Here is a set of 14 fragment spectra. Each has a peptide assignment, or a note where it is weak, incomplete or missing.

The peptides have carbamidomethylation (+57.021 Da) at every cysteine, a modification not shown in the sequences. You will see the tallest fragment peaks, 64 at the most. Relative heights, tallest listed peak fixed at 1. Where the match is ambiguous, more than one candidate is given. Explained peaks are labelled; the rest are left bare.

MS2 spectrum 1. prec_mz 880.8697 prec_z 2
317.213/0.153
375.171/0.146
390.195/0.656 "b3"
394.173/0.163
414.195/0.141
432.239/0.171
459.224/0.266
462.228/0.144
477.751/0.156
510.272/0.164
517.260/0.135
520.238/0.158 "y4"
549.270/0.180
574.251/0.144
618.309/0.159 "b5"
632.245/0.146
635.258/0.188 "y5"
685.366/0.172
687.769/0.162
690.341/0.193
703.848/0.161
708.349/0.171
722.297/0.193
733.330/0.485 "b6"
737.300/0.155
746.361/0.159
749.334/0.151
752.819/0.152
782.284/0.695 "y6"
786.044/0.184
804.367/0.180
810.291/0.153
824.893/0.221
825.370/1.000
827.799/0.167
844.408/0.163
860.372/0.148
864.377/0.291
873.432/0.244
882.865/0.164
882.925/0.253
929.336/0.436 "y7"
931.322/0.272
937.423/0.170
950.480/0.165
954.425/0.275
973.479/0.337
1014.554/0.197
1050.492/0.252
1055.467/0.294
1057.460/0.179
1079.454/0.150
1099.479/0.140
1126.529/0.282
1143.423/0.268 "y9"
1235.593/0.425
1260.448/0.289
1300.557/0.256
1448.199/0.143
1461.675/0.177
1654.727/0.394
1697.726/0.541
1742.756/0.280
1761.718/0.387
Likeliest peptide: IEFLDDVM[+15.9949]M[+15.9949]DACNR - confident

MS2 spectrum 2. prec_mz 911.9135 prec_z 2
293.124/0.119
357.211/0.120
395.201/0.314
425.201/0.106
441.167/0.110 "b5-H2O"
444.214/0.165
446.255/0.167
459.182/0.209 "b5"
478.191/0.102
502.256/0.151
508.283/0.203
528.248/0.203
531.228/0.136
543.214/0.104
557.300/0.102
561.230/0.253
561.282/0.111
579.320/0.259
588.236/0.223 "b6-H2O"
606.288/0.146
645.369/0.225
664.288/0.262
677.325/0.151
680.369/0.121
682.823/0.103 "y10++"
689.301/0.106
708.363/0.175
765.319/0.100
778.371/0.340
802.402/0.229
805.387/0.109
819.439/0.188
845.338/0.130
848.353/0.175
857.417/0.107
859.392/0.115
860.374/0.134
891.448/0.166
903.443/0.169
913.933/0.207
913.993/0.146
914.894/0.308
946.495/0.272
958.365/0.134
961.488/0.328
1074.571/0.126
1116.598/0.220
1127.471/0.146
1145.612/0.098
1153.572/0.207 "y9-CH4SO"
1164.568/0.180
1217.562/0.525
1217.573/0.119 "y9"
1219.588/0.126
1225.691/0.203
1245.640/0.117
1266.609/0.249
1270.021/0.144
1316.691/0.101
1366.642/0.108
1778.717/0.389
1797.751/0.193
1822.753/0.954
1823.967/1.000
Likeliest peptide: DQGGTFPM[+15.9949]CYNYLIK - tentative

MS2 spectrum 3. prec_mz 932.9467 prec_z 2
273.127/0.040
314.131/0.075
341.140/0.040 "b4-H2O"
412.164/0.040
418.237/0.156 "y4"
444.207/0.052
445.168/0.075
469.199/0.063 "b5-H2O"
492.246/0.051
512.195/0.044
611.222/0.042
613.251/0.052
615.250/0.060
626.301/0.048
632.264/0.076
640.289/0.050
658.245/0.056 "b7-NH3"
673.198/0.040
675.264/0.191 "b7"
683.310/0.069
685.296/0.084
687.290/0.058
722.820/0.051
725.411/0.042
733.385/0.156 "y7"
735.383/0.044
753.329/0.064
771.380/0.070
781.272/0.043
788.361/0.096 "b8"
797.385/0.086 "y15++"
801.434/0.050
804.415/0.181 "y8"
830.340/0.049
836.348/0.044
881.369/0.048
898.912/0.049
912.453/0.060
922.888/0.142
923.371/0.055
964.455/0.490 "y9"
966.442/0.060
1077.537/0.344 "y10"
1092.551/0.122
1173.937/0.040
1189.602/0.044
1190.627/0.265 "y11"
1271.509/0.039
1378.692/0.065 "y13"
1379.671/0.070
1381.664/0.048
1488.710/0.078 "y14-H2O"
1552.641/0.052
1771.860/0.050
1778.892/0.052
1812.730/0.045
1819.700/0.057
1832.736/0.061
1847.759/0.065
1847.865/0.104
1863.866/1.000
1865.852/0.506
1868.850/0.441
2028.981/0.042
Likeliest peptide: GVDSQGMLLCASVEGVSR - fairly confident

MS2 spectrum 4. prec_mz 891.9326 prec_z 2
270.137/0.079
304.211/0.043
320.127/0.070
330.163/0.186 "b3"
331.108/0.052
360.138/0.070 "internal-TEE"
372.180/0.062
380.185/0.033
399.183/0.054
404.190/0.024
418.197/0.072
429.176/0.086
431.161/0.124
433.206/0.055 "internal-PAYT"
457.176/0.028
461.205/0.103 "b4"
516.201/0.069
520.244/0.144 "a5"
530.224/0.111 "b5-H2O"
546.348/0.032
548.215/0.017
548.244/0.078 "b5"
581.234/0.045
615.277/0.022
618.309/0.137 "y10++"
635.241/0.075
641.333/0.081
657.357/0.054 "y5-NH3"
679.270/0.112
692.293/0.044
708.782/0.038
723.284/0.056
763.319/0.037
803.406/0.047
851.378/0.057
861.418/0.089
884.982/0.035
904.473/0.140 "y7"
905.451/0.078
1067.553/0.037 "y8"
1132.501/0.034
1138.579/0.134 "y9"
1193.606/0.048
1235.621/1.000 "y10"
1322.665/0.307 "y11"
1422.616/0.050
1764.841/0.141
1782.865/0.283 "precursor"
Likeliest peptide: TVEMSPAYTEEELKR - fairly confident

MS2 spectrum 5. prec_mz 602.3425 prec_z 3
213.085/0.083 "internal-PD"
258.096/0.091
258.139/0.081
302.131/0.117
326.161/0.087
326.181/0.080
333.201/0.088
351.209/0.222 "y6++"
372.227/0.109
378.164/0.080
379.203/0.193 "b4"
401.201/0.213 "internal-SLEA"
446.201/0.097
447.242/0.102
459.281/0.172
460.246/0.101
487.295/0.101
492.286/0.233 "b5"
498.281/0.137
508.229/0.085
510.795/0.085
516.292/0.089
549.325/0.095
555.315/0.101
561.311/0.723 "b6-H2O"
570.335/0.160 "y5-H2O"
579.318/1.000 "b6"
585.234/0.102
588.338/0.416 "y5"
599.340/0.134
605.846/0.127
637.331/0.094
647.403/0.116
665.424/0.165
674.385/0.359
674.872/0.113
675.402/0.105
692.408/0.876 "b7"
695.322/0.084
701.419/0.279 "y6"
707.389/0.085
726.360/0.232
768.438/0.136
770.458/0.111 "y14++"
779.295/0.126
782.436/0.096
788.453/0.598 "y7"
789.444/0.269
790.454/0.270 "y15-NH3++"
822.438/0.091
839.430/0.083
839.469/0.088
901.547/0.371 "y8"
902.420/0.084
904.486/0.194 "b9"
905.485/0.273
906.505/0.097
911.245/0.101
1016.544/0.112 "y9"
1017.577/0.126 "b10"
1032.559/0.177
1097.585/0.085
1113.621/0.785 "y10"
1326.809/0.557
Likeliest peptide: HAGLLSLPDISLEALQK - confident

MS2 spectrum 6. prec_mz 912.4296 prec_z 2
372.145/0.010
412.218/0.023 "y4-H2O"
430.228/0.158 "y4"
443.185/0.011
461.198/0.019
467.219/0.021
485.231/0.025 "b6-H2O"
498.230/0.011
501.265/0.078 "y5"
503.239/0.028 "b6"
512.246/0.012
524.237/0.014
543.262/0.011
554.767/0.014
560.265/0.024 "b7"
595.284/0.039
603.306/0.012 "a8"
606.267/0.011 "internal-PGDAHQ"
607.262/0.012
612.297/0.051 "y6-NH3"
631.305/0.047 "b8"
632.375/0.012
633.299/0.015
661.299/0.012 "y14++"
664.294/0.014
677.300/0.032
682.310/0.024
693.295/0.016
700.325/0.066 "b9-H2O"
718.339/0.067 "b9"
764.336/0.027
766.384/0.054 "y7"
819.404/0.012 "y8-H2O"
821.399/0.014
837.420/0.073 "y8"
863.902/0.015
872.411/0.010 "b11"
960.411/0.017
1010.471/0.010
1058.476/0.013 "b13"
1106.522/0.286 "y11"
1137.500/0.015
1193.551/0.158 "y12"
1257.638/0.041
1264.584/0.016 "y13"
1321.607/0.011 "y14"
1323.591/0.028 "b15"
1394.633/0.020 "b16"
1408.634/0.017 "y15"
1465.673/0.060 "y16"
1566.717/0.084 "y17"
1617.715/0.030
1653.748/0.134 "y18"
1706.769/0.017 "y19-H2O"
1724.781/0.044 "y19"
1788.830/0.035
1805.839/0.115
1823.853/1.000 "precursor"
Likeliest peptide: VASTGSGASPGDAHQAPGEK - confident

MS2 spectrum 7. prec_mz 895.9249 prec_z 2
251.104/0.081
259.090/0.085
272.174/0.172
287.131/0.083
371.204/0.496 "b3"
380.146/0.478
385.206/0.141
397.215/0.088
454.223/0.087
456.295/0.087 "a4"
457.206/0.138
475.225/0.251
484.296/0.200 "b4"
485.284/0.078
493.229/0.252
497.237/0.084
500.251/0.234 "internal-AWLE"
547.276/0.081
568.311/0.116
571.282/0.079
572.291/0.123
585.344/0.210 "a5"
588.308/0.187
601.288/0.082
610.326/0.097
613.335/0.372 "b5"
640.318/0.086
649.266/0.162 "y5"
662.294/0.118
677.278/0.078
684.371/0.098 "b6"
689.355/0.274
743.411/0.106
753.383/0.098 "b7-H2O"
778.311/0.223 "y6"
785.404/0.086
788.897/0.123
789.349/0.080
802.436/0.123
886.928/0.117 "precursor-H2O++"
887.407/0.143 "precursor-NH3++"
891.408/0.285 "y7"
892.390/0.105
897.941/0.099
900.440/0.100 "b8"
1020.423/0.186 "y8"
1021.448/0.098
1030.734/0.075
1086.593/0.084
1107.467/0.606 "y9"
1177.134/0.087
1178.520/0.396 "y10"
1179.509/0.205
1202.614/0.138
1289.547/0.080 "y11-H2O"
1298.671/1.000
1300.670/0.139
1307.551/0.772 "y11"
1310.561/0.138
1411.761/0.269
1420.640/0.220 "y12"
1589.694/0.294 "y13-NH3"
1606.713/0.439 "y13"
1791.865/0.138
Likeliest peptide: LAWLEASEIEDEEEK - confident

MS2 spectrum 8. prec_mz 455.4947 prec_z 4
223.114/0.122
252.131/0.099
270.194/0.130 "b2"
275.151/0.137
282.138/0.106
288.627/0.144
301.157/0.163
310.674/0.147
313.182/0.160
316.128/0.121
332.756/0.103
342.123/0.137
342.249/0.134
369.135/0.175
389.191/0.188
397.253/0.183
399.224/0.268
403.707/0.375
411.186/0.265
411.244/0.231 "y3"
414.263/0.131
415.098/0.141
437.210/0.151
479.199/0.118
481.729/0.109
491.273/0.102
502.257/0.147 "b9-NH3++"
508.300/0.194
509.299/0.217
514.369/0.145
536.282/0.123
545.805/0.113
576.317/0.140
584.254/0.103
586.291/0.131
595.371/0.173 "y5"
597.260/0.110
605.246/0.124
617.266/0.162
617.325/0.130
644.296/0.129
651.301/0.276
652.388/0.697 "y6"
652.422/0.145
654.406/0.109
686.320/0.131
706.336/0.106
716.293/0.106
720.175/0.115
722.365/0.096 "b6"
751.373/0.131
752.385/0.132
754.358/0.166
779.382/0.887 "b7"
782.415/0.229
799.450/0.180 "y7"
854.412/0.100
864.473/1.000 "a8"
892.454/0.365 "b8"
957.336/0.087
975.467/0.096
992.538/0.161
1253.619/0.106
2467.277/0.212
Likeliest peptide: RLEHGEGLQFGAIHVR - confident

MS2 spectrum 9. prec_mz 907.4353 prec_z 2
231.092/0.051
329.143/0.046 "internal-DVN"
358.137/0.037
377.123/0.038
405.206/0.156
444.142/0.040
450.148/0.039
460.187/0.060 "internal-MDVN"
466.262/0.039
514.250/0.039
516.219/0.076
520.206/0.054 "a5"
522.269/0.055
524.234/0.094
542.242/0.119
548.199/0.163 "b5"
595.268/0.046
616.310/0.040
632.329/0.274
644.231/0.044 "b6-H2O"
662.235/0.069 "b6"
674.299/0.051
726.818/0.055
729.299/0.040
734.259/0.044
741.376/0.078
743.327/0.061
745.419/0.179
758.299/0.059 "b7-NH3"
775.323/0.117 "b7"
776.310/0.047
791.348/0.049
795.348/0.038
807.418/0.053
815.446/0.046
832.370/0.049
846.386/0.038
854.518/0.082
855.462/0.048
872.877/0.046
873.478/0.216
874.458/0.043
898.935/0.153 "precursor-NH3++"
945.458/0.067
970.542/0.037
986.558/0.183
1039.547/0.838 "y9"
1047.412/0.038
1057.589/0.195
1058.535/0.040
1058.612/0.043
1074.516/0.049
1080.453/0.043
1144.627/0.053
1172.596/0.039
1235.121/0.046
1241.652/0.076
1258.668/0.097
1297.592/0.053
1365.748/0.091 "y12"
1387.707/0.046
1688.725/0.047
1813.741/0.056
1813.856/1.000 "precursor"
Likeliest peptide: DSMDVNIPQHANVAFR - fairly confident

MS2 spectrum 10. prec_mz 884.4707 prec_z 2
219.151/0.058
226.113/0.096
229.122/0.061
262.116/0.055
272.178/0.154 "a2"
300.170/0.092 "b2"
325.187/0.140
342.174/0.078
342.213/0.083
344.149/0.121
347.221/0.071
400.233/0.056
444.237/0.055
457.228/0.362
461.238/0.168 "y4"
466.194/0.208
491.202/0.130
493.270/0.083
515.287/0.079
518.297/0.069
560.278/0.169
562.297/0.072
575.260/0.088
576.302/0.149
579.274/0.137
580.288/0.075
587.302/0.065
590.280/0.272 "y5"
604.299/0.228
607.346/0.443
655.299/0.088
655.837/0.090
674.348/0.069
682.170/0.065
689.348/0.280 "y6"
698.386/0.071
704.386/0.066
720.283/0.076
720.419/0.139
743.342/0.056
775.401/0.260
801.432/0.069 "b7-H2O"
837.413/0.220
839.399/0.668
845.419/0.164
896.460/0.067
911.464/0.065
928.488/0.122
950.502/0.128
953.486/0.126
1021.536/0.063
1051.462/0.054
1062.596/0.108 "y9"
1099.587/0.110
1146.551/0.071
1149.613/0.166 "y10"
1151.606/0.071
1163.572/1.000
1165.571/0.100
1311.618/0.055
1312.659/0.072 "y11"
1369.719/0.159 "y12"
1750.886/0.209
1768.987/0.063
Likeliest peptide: LWVGYSLLFVEGQEK - confident

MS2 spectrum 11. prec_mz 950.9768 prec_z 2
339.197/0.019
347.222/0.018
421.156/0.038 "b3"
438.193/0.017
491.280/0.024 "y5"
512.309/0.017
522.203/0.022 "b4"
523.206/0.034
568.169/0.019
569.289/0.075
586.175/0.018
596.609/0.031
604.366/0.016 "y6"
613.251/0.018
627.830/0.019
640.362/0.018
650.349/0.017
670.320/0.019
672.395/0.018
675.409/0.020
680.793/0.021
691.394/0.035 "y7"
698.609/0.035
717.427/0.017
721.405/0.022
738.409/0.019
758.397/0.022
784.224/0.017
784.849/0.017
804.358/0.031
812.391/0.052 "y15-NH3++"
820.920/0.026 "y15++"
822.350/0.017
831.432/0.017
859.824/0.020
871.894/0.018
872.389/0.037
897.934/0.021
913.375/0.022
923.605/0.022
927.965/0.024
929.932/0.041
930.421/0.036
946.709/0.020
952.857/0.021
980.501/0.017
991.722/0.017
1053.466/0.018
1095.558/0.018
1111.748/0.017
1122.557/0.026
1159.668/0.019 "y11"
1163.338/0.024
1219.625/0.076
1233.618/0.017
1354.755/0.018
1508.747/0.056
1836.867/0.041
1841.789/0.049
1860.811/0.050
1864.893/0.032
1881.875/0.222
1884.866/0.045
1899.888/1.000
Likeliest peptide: M[+15.9949]ICTYGNQILSLGSLSK - fairly confident

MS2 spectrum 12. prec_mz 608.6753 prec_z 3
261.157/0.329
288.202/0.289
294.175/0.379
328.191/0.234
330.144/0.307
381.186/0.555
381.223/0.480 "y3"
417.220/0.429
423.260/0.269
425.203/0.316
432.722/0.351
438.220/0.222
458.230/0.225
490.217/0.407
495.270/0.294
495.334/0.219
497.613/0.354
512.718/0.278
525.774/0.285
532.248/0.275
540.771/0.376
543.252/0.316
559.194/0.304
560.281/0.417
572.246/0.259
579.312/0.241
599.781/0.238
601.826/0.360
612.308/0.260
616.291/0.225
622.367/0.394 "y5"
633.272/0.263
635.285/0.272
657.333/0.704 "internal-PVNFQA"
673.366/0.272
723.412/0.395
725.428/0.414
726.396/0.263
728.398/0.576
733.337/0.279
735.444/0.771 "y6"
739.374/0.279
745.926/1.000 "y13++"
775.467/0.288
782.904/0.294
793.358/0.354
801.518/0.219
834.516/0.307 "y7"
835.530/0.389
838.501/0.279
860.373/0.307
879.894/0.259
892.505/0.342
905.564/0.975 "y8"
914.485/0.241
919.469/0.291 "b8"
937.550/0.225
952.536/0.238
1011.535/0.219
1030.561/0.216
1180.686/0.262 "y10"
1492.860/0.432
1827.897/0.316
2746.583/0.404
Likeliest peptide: YGLPVNFQAVLLQPHK - fairly confident

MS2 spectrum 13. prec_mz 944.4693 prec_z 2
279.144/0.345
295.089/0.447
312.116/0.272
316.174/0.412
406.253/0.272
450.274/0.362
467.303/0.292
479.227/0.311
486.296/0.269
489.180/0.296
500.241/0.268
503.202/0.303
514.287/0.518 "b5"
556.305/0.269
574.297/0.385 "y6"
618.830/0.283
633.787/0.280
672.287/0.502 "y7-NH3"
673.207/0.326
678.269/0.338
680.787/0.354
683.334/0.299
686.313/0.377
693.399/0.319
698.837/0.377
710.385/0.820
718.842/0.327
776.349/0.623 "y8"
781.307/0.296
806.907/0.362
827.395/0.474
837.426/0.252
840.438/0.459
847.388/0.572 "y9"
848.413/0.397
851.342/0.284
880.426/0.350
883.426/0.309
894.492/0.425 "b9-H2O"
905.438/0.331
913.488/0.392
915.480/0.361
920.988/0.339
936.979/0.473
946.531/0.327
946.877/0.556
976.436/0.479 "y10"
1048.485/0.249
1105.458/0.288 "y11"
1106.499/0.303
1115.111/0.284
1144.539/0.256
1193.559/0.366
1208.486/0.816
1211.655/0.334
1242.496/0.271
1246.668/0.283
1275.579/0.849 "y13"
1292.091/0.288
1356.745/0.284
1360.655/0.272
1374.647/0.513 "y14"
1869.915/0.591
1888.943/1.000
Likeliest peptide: LTLGEVGLEEASDTGSGPR - fairly confident

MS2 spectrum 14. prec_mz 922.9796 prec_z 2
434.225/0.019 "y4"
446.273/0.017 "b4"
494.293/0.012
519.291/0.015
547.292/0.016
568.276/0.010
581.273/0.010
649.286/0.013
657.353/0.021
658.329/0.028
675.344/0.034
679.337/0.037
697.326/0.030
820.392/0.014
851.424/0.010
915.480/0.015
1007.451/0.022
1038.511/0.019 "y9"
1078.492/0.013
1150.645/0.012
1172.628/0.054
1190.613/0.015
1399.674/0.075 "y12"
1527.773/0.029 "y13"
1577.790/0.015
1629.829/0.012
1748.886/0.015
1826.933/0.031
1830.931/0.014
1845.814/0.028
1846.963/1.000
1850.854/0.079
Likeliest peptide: FGLKPYTSFQELTGEK - fairly confident

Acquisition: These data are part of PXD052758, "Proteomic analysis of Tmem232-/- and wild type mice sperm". This one is from Mus musculus. Protease used: trypsin. Analysis was carried out on timsTOF Pro. Charge deconvolution was applied to those fragments whose charge was readable.